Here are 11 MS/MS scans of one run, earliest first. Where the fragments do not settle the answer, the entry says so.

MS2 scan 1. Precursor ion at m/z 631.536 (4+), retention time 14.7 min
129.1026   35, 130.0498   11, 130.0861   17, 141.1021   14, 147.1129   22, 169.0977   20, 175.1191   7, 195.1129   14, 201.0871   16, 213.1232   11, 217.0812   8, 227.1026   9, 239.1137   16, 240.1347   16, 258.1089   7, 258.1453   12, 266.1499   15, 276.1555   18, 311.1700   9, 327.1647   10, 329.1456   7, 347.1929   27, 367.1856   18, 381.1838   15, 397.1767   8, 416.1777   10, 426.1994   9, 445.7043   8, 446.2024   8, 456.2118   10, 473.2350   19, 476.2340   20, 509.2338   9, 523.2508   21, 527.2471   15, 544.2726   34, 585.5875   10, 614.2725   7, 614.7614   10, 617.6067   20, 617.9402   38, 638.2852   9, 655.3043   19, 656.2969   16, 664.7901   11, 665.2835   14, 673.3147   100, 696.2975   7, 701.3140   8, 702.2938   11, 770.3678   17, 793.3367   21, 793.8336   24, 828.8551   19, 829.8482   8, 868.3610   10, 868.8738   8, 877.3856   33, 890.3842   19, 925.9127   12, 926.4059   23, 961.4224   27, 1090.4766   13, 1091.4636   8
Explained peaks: 673.3147 b6, 617.9402 y18^3 isotope, 129.1026 y1-H2O, 544.2726 b5, 877.3856 y17^2, 347.1929 y3, 961.4224 y9, 793.8336 y15^2 isotope, 147.1129 y1, 523.2508 PPAAAD internal, 793.3367 y15^2, 617.6067 y18^3, 169.0977 PA internal, 476.2340 y4, 473.2350 b4, 890.3842 y8, 828.8551 y16^2, 655.3043 b6-H2O, 276.1555 y2, 770.3678 b7, 130.0861 y1-NH3, 201.0871 AE internal, 239.1137 TH internal, 240.1347 PAA internal, 527.2471 b5-NH3, 266.1499 PPA internal, 195.1129 PP internal, 141.1021 PA-CO internal, 258.1453 y2-H2O, 925.9127 y18^2, 664.7901 y12^2, 456.2118 b4-NH3, 416.1777 SEQA internal, 327.1647 b3-H2O, 426.1994 QAEP internal, 227.1026 EP internal, 311.1700 PAAA internal, 868.8738 y17-NH3^2, 217.0812 SE internal, 701.3140 y6-NH3, 258.1089 EQ internal, 329.1456 EQA internal
Rank 1: KSEQAEPPAAADTHEAGDQNEAEK, probability 0.99
PTMs: none | Elemental formula: C102H159N31O44 | Peptide ends: one end was not made by the enzyme

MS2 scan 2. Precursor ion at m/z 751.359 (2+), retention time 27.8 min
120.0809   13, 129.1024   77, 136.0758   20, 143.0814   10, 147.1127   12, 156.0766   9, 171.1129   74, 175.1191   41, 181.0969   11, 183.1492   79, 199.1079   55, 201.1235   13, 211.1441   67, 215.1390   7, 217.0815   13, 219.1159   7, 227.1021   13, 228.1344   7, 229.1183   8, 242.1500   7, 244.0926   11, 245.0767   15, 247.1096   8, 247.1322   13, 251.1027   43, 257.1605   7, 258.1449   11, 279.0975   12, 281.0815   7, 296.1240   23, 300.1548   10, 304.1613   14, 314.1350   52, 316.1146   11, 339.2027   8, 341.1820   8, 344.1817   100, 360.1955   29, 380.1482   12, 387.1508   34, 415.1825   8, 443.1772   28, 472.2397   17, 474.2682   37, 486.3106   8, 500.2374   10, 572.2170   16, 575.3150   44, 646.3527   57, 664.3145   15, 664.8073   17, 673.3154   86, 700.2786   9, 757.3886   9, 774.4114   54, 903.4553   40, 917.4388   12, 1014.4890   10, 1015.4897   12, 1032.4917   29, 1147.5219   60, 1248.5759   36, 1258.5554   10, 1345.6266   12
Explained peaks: 673.3154 y12^2, 129.1024 a2, 1147.5219 y10, 646.3527 y6, 774.4114 y7, 314.1350 PTD internal, 575.3150 y5, 175.1191 y1, 903.4553 y8, 474.2682 y4, 1248.5759 y11, 387.1508 EEQ internal, 1032.4917 y9, 443.1772 PTDE internal, 296.1240 PTD-H2O internal, 664.8073 y12-NH3^2, 572.2170 PTDEE internal, 664.3145 y12-H2O^2, 304.1613 y2, 1015.4897 y9-H2O isotope, 1345.6266 y12, 300.1548 GLE internal, 1014.4890 y9-H2O, 757.3886 y7-NH3, 700.2786 PTDEEQ internal
Rank 1: GVPTDEEQATGLER, probability 0.99
PTMs: none | Elemental formula: C61H100N18O26 | Peptide ends: one end was not made by the enzyme

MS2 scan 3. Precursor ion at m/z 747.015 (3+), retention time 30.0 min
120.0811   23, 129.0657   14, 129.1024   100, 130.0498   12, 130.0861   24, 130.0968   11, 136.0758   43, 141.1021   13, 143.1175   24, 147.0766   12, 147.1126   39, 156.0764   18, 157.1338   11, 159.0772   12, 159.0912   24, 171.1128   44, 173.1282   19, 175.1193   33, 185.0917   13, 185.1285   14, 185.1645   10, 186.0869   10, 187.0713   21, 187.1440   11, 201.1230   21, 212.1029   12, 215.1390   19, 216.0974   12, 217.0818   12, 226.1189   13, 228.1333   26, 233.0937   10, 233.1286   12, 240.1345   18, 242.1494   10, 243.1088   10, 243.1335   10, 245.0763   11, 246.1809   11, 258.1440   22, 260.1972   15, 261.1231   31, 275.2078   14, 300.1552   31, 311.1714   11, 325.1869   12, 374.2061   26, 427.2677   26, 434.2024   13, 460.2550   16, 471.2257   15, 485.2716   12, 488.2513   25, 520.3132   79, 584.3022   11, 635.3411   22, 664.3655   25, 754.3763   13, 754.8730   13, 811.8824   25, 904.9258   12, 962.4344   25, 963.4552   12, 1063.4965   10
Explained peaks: 129.1024 y1-H2O, 171.1128 b2, 136.0758 imm(Y), 147.1126 y1, 300.1552 b3, 811.8824 y14^2, 664.3655 y5, 130.0861 y1-NH3, 159.0912 imm(W), 143.1175 a2, 275.2078 y2, 754.8730 y13^2 isotope, 754.3763 y13^2, 904.9258 y15^2
Rank 1: LGEMWN[+0.9840]NTAADDKQPYEKK, probability 0.70; alternatively LGEMWNN[+0.9840]TAADDKQPYEKK, probability 0.25
Positional isomers that this scan does not fully resolve.
From protein: High mobility group protein B1 (Hmgb1, P63158) | Position in protein: 129-147

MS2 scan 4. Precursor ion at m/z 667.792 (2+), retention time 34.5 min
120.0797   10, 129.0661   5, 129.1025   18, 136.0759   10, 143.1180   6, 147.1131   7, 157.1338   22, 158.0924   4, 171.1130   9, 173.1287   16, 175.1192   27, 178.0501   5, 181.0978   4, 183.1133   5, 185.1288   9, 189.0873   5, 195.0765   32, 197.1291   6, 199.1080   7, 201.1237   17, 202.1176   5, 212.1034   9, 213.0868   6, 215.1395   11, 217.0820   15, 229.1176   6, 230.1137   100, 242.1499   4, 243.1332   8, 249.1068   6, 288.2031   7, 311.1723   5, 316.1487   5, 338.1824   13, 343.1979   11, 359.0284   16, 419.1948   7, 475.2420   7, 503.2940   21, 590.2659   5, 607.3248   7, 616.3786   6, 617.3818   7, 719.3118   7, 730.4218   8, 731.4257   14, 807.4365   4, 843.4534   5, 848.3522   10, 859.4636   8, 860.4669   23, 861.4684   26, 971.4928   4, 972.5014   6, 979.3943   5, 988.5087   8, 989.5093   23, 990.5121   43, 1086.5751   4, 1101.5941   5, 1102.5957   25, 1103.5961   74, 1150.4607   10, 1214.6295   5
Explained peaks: 175.1192 y1, 157.1338 a2, 338.1824 b4-H2O, 1150.4607 y9, 848.3522 y6, 185.1288 b2, 719.3118 y5, 475.2420 y3, 979.3943 y7, 590.2659 y4, 158.0924 y1-NH3, 242.1499 b3
Rank 1: ALGNMEEDNWR, probability 0.90
PTMs: none | Elemental formula: C55H83N17O20S | From protein: Succinate dehydrogenase [ubiquinone] flavoprotein subunit, mitochondrial (Sdha, Q8K2B3) | Position in protein: 110-120 | Peptide ends: one end was not made by the enzyme

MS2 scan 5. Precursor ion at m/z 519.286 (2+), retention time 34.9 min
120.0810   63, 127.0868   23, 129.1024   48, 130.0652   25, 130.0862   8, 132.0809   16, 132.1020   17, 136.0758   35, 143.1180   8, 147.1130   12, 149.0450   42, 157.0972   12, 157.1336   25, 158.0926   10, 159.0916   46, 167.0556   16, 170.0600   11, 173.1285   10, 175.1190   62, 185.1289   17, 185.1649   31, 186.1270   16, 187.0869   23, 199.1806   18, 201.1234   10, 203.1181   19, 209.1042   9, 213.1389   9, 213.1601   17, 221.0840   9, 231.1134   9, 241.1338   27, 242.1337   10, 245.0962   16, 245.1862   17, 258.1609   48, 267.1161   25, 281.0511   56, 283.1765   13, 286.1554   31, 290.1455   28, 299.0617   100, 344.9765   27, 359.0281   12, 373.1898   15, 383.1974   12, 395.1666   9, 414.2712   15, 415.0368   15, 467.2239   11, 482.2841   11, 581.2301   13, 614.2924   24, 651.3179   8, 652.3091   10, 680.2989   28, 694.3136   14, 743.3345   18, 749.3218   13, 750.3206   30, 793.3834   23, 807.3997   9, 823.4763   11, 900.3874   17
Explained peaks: 129.1024 a2, 680.2989 b7, 793.3834 b8, 245.1862 y2, 132.1020 y1, 157.0972 b2, 652.3091 a7
Rank 1: VGEGEHAILL, probability 0.50; alternatively none of these, probability 0.50

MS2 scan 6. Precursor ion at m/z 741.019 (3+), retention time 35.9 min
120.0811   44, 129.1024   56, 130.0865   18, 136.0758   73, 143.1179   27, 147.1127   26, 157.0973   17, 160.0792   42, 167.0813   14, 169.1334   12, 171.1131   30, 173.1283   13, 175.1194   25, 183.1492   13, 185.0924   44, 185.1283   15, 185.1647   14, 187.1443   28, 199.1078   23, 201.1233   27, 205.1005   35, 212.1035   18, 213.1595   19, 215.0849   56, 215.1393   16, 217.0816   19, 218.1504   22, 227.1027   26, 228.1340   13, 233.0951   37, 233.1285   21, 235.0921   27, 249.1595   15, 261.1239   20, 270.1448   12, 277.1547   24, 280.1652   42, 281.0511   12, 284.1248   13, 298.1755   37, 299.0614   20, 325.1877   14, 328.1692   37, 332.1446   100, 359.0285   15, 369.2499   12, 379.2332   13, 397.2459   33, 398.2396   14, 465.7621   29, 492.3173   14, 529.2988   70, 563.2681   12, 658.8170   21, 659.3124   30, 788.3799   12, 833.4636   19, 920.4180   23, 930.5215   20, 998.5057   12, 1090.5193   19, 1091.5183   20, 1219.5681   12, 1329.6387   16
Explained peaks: 332.1446 y3, 215.0849 b2-H2O, 280.1652 IPS-H2O internal, 328.1692 b3-H2O, 298.1755 IPS internal, 233.0951 b2, 205.1005 a2, 235.0921 y2, 217.0816 y2-H2O, 1329.6387 y12, 998.5057 y9-H2O
Rank 1: MTIAGTTDTPTDVTHHPIPSE, probability 0.90
PTMs: none | Elemental formula: C94H149N25O35S | From protein: Glycerol-3-phosphate dehydrogenase, mitochondrial (Gpd2, Q64521) | Position in protein: 349-369 | Peptide ends: one end was not made by the enzyme

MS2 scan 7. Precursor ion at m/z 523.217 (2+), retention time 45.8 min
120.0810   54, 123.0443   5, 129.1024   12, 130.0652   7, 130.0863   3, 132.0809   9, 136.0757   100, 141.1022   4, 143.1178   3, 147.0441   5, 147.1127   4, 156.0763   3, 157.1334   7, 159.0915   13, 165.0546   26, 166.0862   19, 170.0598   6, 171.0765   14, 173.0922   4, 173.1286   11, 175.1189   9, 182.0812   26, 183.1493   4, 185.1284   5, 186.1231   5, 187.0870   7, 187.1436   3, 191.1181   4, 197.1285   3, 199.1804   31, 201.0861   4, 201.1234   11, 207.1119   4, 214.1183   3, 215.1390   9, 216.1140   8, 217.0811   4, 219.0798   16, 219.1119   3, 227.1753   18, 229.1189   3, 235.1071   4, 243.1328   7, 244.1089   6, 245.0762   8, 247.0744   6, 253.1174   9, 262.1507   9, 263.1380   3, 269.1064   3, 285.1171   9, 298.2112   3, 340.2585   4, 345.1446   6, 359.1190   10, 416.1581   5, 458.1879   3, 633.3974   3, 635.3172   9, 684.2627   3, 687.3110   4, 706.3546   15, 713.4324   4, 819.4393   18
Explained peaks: 136.0757 imm(Y), 182.0812 y1, 159.0915 imm(W), 359.1190 DEN internal, 216.1140 a2, 345.1446 y2, 244.1089 b2, 687.3110 y5, 458.1879 DENV internal, 684.2627 b6-NH3
Rank 1: GWDENVYY, probability 0.45; alternatively none of these, probability 0.55

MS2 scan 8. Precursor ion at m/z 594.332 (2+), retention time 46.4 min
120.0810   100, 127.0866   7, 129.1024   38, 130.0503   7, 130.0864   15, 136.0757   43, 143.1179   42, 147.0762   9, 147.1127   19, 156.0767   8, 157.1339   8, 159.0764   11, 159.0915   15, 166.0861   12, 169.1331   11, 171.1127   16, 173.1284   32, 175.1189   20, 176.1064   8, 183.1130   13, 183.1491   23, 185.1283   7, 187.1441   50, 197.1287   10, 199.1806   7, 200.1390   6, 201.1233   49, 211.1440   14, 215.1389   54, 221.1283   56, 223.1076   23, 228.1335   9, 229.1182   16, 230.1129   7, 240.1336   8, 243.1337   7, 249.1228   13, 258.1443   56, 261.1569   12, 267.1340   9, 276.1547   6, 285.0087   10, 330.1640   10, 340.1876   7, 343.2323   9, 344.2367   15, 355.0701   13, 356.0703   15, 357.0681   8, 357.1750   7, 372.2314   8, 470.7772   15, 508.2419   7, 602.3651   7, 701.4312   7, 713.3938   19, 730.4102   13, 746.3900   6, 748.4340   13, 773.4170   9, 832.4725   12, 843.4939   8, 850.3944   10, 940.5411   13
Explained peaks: 258.1443 y2-H2O, 143.1179 a2, 129.1024 y1-H2O, 147.1127 y1, 171.1127 b2, 130.0864 y1-NH3, 276.1547 y2, 746.3900 y6
Rank 1: GLASIDELIEK, probability 0.55; alternatively none of these, probability 0.45

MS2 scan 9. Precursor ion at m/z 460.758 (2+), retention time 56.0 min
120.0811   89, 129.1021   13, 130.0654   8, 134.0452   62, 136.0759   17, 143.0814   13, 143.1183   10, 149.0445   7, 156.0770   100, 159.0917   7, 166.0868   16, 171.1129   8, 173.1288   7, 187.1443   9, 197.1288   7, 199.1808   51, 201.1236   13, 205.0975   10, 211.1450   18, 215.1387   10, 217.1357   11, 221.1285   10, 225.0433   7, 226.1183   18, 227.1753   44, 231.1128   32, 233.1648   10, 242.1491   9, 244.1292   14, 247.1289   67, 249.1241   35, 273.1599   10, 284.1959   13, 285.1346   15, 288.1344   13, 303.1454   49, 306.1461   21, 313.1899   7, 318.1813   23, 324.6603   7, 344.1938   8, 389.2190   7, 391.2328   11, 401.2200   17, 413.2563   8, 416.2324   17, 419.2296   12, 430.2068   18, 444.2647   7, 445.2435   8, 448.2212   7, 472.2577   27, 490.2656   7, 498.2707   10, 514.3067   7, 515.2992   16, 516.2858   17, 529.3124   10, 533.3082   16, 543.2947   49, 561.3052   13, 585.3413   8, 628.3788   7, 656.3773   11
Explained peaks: 120.0811 imm(F), 247.1289 y2, 134.0452 y1, 543.2947 b6-H2O, 318.1813 FGL internal, 306.1461 TFG internal, 226.1183 b3-H2O, 430.2068 b5-H2O, 533.3082 a6, 244.1292 b3, 143.0814 b2, 561.3052 b6, 288.1344 TFG-H2O internal, 284.1959 GLI internal, 419.2296 TFGL internal, 656.3773 b7-H2O, 448.2212 b5
Rank 1: AATFGLILD, probability 0.99
PTMs: none | Elemental formula: C43H69N9O13 | Peptide ends: one end was not made by the enzyme

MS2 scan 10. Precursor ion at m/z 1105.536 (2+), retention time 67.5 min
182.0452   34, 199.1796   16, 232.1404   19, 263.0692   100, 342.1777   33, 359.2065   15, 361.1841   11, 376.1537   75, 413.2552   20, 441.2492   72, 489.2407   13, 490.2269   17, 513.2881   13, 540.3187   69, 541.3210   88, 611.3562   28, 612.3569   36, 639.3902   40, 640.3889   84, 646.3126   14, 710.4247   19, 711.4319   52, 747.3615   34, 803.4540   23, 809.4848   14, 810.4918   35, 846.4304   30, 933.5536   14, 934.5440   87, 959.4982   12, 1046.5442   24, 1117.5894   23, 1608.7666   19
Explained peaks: 263.0692 b2, 376.1537 b3, 747.3615 y7, 846.4304 y8, 1046.5442 y10, 1117.5894 y11, 232.1404 y2, 1608.7666 y15, 490.2269 y4, 646.3126 y6, 489.2407 b4, 959.4982 y9, 361.1841 y3
Rank 1: DM[+15.9949]ILLDDNFASIVTGVEEGR, probability 0.99
PTMs: oxidation on M2 | Elemental formula: C94H152N24O35S | Peptide ends: one end was not made by the enzyme

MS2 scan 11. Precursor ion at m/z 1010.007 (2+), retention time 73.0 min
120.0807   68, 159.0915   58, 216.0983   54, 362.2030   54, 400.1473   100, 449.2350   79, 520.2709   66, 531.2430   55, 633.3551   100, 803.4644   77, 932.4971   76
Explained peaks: 400.1473 b4-H2O, 633.3551 y6, 449.2350 y4, 803.4644 y8, 932.4971 y9, 520.2709 y5, 159.0915 imm(W), 531.2430 b5, 362.2030 y3, 216.0983 NT internal
Rank 1: SDNTLQEWLEAVLASSQK, probability 0.90
PTMs: none | Elemental formula: C87H139N23O32 | From protein: Protein FAM151A (Fam151a, Q8QZW3) | Position in protein: 125-142 | Peptide ends: one end was not made by the enzyme

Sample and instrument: The analysed material came from Mus musculus. Recorded for this sample: material: kidney mitochondrial membranes; genotype: Ndufs4 knockout (-/-); health: Leigh syndrome model; time: age 4-5 weeks. The digestion used trypsin. Mass spectrometer Q Exactive HF, fragmentation HCD.